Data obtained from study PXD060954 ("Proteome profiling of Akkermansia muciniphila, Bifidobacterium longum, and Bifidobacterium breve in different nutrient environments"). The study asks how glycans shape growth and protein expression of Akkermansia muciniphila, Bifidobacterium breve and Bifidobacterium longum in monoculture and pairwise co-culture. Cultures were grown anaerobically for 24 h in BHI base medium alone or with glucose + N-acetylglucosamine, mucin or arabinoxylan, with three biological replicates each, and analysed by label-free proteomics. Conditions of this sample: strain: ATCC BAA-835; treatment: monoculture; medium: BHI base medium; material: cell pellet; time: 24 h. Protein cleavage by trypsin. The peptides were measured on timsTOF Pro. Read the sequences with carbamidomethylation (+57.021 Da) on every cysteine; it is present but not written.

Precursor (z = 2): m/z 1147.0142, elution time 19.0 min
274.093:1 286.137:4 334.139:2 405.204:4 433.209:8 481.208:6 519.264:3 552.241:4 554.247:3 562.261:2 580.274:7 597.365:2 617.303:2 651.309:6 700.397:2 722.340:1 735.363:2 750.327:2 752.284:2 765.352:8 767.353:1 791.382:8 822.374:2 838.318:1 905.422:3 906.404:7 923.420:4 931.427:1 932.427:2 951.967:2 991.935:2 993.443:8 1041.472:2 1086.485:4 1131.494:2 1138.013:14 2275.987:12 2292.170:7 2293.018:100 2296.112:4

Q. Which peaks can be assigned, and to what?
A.
ion	m/z
y4	519.26
y7	791.38
y8	906.40
y9	993.44
b3	286.14
b4	433.21
b5	580.27
b6	651.31
b7	765.35
b8	822.37
b9	923.42
b10	1086.49
b5-H2O	562.26
b9-H2O	905.42
parent-H2O²⁺	1138.01
parent	2293.02
int(DAF)	334.14
int(DAFF)	481.21

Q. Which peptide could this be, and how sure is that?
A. VDAFFANGTYDVSDGNTCALR
Reliability: 0.99

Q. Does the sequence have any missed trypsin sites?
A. None present.

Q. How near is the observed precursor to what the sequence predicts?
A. The error is +0.9 ppm relative to the theoretical m/z of 1147.0131.

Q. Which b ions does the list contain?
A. b3, b4, b5, b6, b7, b8, b9 and b10.

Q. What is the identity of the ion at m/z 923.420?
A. m/z 923.420 is labelled b9, which refers to the first 9 residues (VDAFFANGT), charge 1+.